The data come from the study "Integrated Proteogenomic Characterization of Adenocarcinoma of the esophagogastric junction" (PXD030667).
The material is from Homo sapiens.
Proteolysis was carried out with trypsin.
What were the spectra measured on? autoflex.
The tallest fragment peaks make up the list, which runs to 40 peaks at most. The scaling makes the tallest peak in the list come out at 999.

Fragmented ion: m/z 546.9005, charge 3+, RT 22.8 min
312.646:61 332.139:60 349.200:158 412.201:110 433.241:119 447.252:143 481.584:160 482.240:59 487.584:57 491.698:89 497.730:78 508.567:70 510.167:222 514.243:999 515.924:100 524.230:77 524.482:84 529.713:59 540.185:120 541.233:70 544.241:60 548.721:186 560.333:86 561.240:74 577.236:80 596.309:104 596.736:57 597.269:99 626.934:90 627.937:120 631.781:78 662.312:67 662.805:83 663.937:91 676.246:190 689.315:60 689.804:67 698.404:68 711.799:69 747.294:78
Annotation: [(349.200, "y6(2+)"), (433.241, "y8(2+)"), (447.252, "y4"), (510.167, "b4"), (514.243, "precursor-98(3+)"), (540.185, "b9(2+)"), (541.233, "precursor-17(3+)"), (560.333, "y5"), (596.736, "b10(2+)"), (597.269, "b11-98(2+)"), (676.246, "b6-98")]
Best hit: DARS(ph)PS(ph)PAHIVSNK
How sure: 90%
Modified residues: phosphorylation on S4 and phosphorylation on S6
Calculated monoisotopic mass: 1637.6964 Da
Intensity explained: 48%
From protein: Transcription factor 7-like 2 (TCF7L2, Q9NQB0)
Protein positions: 174-187
Organism: Homo sapiens
Observed mass: 1637.680 Da